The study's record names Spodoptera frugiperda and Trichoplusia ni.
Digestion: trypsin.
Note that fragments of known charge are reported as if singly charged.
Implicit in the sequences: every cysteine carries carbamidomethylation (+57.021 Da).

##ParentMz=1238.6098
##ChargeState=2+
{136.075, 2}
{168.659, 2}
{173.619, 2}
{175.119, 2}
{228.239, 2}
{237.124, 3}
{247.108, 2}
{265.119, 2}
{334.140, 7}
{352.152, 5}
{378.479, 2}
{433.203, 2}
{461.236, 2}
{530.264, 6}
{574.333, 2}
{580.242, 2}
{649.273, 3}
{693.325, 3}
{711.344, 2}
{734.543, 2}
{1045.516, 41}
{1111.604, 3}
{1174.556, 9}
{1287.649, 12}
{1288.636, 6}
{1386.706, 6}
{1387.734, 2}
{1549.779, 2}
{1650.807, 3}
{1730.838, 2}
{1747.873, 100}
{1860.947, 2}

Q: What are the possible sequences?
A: TYSYTLPTYVLEPSLVTDEER
P(correct): 0.99

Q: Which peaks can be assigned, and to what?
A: 136.075 is imm(Y); 175.119 is y1; 237.124 is a2; 247.108 is b2-H2O; 265.119 is b2; 334.140 is b3-H2O; 352.152 is b3; 433.203 is y3; 461.236 is int. PTYV; 649.273 is y5; 711.344 is b6-H2O; 1045.516 is y9; 1174.556 is y10; 1287.649 is y11; 1386.706 is y12; 1549.779 is y13; 1650.807 is y14; 1730.838 is y15-NH3; 1747.873 is y15; 1860.947 is y16

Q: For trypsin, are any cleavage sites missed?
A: Zero.